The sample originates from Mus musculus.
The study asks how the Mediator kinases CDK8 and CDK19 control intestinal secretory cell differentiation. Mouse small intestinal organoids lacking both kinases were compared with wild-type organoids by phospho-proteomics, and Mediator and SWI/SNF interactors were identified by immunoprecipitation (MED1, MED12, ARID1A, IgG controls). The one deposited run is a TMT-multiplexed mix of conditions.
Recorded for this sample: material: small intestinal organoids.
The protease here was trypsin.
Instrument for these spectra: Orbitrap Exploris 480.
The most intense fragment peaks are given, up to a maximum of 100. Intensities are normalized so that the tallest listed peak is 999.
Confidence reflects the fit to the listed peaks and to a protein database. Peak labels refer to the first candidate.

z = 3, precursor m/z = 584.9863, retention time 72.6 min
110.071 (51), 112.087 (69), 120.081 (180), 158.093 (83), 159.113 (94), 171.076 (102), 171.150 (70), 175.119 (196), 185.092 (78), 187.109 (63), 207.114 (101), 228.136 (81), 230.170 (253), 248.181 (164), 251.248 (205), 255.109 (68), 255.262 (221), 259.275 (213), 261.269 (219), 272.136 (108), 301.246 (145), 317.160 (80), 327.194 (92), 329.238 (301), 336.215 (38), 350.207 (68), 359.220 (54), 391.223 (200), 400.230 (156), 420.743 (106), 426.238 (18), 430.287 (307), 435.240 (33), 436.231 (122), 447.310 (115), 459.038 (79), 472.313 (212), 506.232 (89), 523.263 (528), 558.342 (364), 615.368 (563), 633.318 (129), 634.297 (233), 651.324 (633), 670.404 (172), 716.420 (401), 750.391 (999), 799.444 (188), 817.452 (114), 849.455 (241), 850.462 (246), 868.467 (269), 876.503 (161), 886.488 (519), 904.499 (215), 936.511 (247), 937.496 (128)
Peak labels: y(1) = 175.119, y(3) = 436.231, y(4) = 523.263, y(5) = 651.324, y(6) = 750.391, y(7) = 849.455, b(1) = 329.238, b(2) = 430.287, b(3) = 558.342, b(4) = 615.368, b(5) = 716.420, b(6) = 817.452, b(7) = 904.499, y(1)-NH3 = 158.093, y(2)-NH3 = 272.136, y(4)-NH3 = 506.232, y(5)-H2O = 633.318, y(5)-NH3 = 634.297, y(5)-H2O 2+ = 317.160, b(6)-H2O = 799.444, b(7)-H2O = 886.488, a(1) = 301.246, a(7) = 876.503, int(SV-CO) = 159.113, int(SV) = 187.109, int(VQ) = 228.136, imm. R-NH3 = 112.087, imm. F = 120.081, cleaved tag = 230.170, y(7) 13C = 850.462
Best hit: (+229.16)-VTQGTTSVVQSFNR
Estimated probability: 99%
PTMs: a TMT 6/10/11-plex tag on the N-terminus
Chemical formula: C72[13C]4H126N21[15N]O25
Calculated mass: 1751.9369 Da
Precursor error: +0.1 ppm
Matched intensity: 69%
Bonds covered: 12 of 13
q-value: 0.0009